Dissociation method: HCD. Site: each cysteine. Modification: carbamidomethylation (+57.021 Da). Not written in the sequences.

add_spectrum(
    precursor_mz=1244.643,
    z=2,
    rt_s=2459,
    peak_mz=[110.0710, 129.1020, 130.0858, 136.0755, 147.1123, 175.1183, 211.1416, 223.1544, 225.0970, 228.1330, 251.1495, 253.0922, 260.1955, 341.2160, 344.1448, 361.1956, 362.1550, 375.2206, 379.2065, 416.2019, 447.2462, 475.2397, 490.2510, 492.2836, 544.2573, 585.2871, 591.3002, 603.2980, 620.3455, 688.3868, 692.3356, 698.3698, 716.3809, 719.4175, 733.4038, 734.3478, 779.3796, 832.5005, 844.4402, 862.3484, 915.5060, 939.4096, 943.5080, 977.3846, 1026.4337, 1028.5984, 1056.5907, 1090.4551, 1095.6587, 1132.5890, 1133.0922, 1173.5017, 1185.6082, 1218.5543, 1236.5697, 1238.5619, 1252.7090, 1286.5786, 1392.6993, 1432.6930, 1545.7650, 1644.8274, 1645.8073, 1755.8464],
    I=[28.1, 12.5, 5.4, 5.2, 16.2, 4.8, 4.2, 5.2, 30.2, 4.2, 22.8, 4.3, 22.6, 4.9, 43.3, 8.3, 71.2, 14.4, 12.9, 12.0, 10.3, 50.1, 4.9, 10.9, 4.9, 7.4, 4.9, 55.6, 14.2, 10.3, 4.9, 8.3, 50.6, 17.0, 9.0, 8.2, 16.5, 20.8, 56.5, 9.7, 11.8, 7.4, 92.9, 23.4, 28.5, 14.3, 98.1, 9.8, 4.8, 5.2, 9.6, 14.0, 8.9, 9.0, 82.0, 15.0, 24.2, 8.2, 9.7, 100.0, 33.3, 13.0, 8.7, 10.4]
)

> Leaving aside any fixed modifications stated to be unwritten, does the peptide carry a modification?
No modifications to list.

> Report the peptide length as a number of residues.
22 residues long.

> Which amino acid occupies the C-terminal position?
Lysine (K)

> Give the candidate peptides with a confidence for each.
SHHLQLQVIPVPISCSTTDDIK, 0.99

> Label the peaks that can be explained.
1432.6930 = y13; 1056.5907 = b9; 943.5080 = b8; 1236.5697 = y11; 362.1550 = b3; 844.4402 = b7; 603.2980 = b5; 716.3809 = b6; 475.2397 = b4; 344.1448 = b3-H2O; 1545.7650 = y14; 225.0970 = b2; 1026.4337 = y9; 110.0710 = imm. H; 1252.7090 = b11; 251.1495 = internal-HL; 260.1955 = y2; 779.3796 = y7; 147.1123 = y1; 375.2206 = y3; 1028.5984 = a9; 1644.8274 = y15; 379.2065 = internal-HLQ; 129.1020 = y1-H2O; 915.5060 = a8; 688.3868 = a6; 447.2462 = a4; 1133.0922 = y20++ isotope; 1218.5543 = y11-H2O; 698.3698 = b6-H2O; 939.4096 = y8; 585.2871 = b5-H2O; 130.0858 = y1-NH3; 223.1544 = internal-HL-CO; 1132.5890 = y20++; 341.2160 = internal-LQV; 490.2510 = y4; 591.3002 = y5; 692.3356 = y6; 211.1416 = internal-IP; 228.1330 = internal-QV

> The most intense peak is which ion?
That's y13 at m/z 1432.6930, in other words the last 13 residues (PVPISCSTTDDIK), charge 1+.

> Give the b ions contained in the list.
b2, b3, b4, b5, b6, b7, b8, b9 and b11.